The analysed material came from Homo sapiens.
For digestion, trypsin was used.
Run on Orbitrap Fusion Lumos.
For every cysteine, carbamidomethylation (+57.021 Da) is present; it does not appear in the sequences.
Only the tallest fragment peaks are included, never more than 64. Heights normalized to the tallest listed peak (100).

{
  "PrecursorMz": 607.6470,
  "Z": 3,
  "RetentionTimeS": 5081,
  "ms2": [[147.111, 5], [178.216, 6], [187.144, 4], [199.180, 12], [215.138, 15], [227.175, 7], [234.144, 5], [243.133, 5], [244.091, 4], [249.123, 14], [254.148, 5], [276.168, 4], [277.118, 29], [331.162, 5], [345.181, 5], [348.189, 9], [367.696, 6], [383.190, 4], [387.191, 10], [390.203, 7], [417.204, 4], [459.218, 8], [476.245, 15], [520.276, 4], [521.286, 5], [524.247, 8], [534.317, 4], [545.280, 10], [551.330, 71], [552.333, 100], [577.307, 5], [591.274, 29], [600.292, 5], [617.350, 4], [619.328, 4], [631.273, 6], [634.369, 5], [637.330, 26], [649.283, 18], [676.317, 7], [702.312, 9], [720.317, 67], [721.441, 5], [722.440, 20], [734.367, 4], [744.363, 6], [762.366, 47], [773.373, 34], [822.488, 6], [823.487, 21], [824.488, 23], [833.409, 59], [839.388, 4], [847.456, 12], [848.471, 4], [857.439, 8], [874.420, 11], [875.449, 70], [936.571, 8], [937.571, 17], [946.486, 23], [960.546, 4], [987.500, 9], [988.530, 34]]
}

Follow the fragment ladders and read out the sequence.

With a charge of 3+, the precursor at m/z 607.6470 amounts to 1819.919 Da as a neutral molecule.

y ladder, read from the C-terminal end, beginning with water plus a proton (19.018):
y1 147.111: +128.093 = K
y2 234.144: +87.033 = S
y3 348.189: +114.045 = N
y4 476.245: +128.056 = Q
y5 591.274: +115.029 = D
y6 720.317: +129.043 = E
y7 833.409: +113.092 = L/I
y8 946.486: +113.077 = L/I
Final y -> MH+: 874.44 = an unresolved gap

b ladder (N-terminus first), start = proton (1.007):
b2 276.168: +275.161 = perhaps F + K (order unknown)
b(n) 649.283: +373.115 = an unresolved gap
b(n) 762.366: +113.083 = L/I
b(n) 875.449: +113.083 = L/I
b(n) 988.530: +113.081 = L/I

The steps fix [gap 275.161][gap 373.115]LLLLEDQNSK, where a mass stands for residues that they leave open. L is written for L/I.

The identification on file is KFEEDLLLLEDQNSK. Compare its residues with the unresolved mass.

275.161 Da is KF, whose residues add up to 275.163.
373.115 Da is EED, whose residues add up to 373.112.
The whole peptide comes to 1819.920 Da, against 1819.919 measured.

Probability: 99%
Assigned peaks: {"147.11": "y1+ +K", "234.14": "y2+ +S", "348.19": "y3+ +N", "476.25": "y4+ +Q", "591.27": "y5+ +D", "720.32": "y6+ +E", "833.41": "y7+ +L", "417.20": "y7++", "946.49": "y8+ +L", "773.37": "y13++", "276.17": "b2+ +KF", "649.28": "b5+ +EED", "762.37": "b6+ +L", "875.45": "b7+ +L", "988.53": "b8+ +L", "331.16": "y3-NH3+", "459.22": "y4-NH3+", "702.31": "y6-H2O+", "521.29": "y9-H2O++", "631.27": "b5-H2O+", "744.36": "b6-H2O+", "857.44": "b7-H2O+", "734.37": "a6+", "847.46": "a7+", "199.18": "LL-CO internal", "215.14": "LE-CO internal", "227.18": "LL internal", "243.13": "LE internal", "244.09": "DQ internal", "249.12": "FE-CO internal", "277.12": "FE internal"}
Another precursor seems to contribute: HSEGLLPVITPMAGNQR/3 at m/z 607.32, with b5+ 524.25, y5+ 545.28, b6+ 637.33, y6+ 676.32, y8+ 874.42, y9+ 987.50